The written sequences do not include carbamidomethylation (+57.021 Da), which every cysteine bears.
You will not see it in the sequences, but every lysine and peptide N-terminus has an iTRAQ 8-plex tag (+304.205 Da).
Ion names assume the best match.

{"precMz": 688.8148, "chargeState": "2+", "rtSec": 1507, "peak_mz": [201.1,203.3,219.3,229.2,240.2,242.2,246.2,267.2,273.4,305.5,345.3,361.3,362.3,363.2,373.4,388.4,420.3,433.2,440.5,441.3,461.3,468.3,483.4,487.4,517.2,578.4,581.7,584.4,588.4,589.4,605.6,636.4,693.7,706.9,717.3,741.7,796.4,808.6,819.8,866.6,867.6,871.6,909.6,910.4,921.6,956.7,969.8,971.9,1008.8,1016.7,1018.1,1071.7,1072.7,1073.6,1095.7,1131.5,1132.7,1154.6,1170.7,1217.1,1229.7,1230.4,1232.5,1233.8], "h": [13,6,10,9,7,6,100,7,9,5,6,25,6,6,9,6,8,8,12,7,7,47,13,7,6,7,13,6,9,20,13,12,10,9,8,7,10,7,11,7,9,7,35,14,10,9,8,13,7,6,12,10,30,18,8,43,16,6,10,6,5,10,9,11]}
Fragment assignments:
246.2 → y2
361.3 → y3
636.4 → y5
796.4 → y6
909.6 → y7
468.3 → b1
741.7 → b3
1016.7 → b5
1131.5 → b6
229.2 → y2-NH3
362.3 → y3 13C
910.4 → y7 13C
1132.7 → b6 13C
Matches:
1. YLCCDDAR (95%)
Modifications: only the fixed ones; Calculated mass: 1375.6167 Da; Precursor mass error: -1.2 ppm; Matched intensity: 41%; Bond coverage: 5 of 7; Neutral mass: 1375.615 Da; Residues whose order the peaks leave open: C4-D5, A7-R8

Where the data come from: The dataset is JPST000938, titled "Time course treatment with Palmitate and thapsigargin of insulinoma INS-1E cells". Sample source (organism): Rattus rattus. Conditions of this sample: material: INS-1E insulinoma cells; strain: INS-1E. The proteins underwent trypsin digestion. Note that the data were acquired on LTQ Orbitrap Velos with CID fragmentation. MS2 resolution: low (0.5 m/z tolerance).